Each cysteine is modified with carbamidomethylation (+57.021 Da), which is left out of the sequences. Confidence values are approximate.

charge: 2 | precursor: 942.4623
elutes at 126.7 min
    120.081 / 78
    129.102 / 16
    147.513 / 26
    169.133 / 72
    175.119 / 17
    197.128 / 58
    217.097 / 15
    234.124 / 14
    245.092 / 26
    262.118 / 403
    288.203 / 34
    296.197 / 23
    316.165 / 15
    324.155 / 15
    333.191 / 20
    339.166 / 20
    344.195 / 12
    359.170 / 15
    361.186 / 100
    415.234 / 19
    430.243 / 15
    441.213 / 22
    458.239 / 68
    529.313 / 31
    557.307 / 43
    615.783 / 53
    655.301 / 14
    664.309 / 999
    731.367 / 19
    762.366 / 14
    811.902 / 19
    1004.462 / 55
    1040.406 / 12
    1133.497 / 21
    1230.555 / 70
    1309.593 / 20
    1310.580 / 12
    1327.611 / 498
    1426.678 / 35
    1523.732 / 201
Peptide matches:
  FNVPVPPEGSEANEELR	99%
Modifications: none | Formula: C82H126N22O29 | Calculated monoisotopic mass: 1882.9061 Da | Explained intensity: 95% | Cleavages seen: 10 of 16 | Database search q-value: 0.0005 | Source protein: Protein kinase C beta type (PRKCB, P05771) | Protein's organism: Homo sapiens | Measured neutral mass: 1882.910 Da
Peak annotations: 175.119 [y1 +R], 288.203 [y2 +L], 731.367 [y6], 1004.462 [y9 +GSE], 1133.497 [y10 +E], 1230.555 [y11 +P], 615.783 [y11++], 1327.611 [y12 +P], 664.309 [y12++], 1426.678 [y13 +V], 1523.732 [y14 +P], 762.366 [y14++], 811.902 [y15++ +V], 262.118 [b2 +FN], 361.186 [b3 +V], 458.239 [b4 +P], 557.307 [b5 +V], 1309.593 [y12-H2O], 1310.580 [y12-NH3], 655.301 [y12-H2O++], 245.092 [b2-NH3], 441.213 [b4-NH3], 234.124 [a2], 333.191 [a3], 430.243 [a4], 529.313 [a5], 169.133 [VP-CO internal], 197.128 [VP internal], 296.197 [VPV internal], 324.155 [PPE internal], 120.081 [imm. F]

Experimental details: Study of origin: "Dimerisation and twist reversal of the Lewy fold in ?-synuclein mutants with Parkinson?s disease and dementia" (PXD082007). The sample was prepared from Homo sapiens. The sample: material: brain; extract: sarkosyl-insoluble fraction; clinical group: Parkinson's disease; method: label-free LC-MS/MS, Q Exactive Plus. The peptides result from digestion with trypsin. For these spectra the fragmentation method was HCD.